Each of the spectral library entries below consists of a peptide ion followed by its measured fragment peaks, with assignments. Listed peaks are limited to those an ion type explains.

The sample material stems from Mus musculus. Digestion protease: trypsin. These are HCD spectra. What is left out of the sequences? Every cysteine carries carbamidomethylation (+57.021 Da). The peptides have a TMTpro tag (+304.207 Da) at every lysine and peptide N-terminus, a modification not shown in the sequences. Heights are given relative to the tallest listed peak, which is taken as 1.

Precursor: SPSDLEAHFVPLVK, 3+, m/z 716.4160
120.081	0.068 <imm(F)>
257.140	0.034 <internal HF-CO>
285.135	0.052 <internal HF>
356.171	0.043 <internal AHF>
380.766	0.034 <y4++>
392.246	0.089 <b1+>
451.320	0.365 <y1+>
550.389	0.145 <y2+>
571.294	0.365 <b8++>
644.829	0.235 <b9++>
663.473	0.047 <y3+>
691.359	0.163 <b4+>
694.362	0.179 <b10++>
760.525	1.000 <y4+>
804.442	0.092 <b5+>
859.595	0.163 <y5+>
933.488	0.191 <b6+>
1004.521	0.488 <b7+>
1006.663	0.095 <y6+>
How sure: 99%

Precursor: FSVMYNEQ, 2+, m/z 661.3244
136.076	0.664 <imm(Y)>
147.076	0.303 <y1+>
216.098	0.034 <internal NE-CO>
226.082	0.082 <internal NE-H2O>
244.093	0.112 <internal NE>
258.108	0.221 <y2-H2O+>
276.119	0.038 <y2+>
278.114	0.089 <internal YN>
305.214	0.027 <cleaved tag>
373.136	0.034 <y3-NH3+>
390.161	0.030 <y3+>
407.156	0.062 <internal YNE>
409.154	0.024 <internal MYN>
424.288	0.034 <a1+>
452.283	0.153 <b1+>
521.304	0.055 <b2-H2O+>
539.315	0.240 <b2+>
610.388	0.119 <a3+>
620.373	0.131 <b3-H2O+>
638.383	0.645 <b3+>
741.429	0.081 <a4+>
769.424	1.000 <b4+>
904.492	0.095 <a5+>
932.487	0.285 <b5+>
1018.536	0.045 <a6+>
1046.530	0.213 <b6+>
1147.576	0.035 <a7+>
1175.572	0.121 <b7+>
How sure: 99%

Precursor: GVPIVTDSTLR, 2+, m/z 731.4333
158.093	0.055 <y1-NH3+>
175.119	0.312 <y1+>
183.149	0.065 <internal PI-CO>
211.144	0.062 <internal PI>
271.177	0.070 <y2-NH3+>
362.236	0.317 <b1+>
433.310	0.231 <a2+>
461.305	0.711 <b2+>
476.283	0.877 <y4+>
591.309	0.051 <y5+>
643.446	0.041 <a4+>
671.441	0.218 <b4+>
692.356	0.061 <y6+>
722.431	0.085 <p-H2O++>
770.510	0.159 <b5+>
791.427	0.084 <y7+>
871.558	0.046 <b6+>
986.585	0.307 <b7+>
1001.563	1.000 <y9+>
1100.633	0.088 <y10+>
1156.655	0.044 <b9-H2O+>
1174.663	0.048 <b9+>
How sure: 99%

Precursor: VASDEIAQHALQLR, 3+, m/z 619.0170
175.119	0.220 <y1+>
369.224	0.188 <y6++>
404.283	0.208 <b1+>
475.320	0.131 <b2+>
529.346	0.267 <y4+>
600.382	0.456 <y5+>
677.378	0.442 <b4+>
737.441	0.654 <y6+>
806.421	1.000 <b5+>
865.499	0.356 <y7+>
919.505	0.293 <b6+>
936.536	0.373 <y8+>
990.550	0.256 <b7+>
1118.600	0.184 <b8+>
How sure: 99%

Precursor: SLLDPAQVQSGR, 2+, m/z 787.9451
158.093	0.015 <y1-NH3+>
175.119	0.025 <y1+>
297.156	0.037 <internal PAQ>
305.215	0.012 <cleaved tag>
319.173	0.013 <y3+>
392.247	0.052 <b1+>
396.225	0.010 <internal PAQV>
447.232	0.011 <y4+>
477.337	0.010 <a2+>
505.332	0.037 <b2+>
546.300	0.013 <y5+>
618.416	0.043 <b3+>
733.442	0.425 <b4+>
778.942	0.029 <p-H2O++>
824.438	0.014 <y8-H2O+>
825.422	0.032 <y8-NH3+>
842.447	1.000 <y8+>
901.534	0.023 <b6+>
957.476	0.048 <y9+>
1029.592	0.028 <b7+>
1070.560	0.033 <y10+>
1128.660	0.018 <b8+>
1183.645	0.036 <y11+>
How sure: 99%

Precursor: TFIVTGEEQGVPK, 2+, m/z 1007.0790
305.215	0.054 <cleaved tag>
406.262	0.118 <b1+>
451.321	0.045 <y1+>
525.336	0.028 <a2+>
535.320	0.022 <b2-H2O+>
548.373	1.000 <y2+>
553.331	0.149 <b2+>
638.420	0.058 <a3+>
647.441	0.034 <y3+>
666.415	0.255 <b3+>
704.463	0.078 <y4+>
737.487	0.020 <a4+>
765.484	0.268 <b4+>
815.496	0.025 <y5-NH3+>
832.521	0.037 <y5+>
866.531	0.118 <b5+>
923.552	0.039 <b6+>
961.564	0.039 <y6+>
998.074	0.050 <p-H2O++>
1052.595	0.108 <b7+>
1147.627	0.061 <y8+>
1181.638	0.101 <b8+>
1248.677	0.096 <y9+>
1309.698	0.098 <b9+>
1347.747	0.056 <y10+>
1348.718	0.021 <b10-H2O+>
1366.720	0.192 <b10+>
1437.795	0.078 <a11+>
1447.779	0.019 <b11-H2O+>
1460.834	0.022 <y11+>
1465.789	0.340 <b11+>
1607.902	0.027 <y12+>
How sure: 99%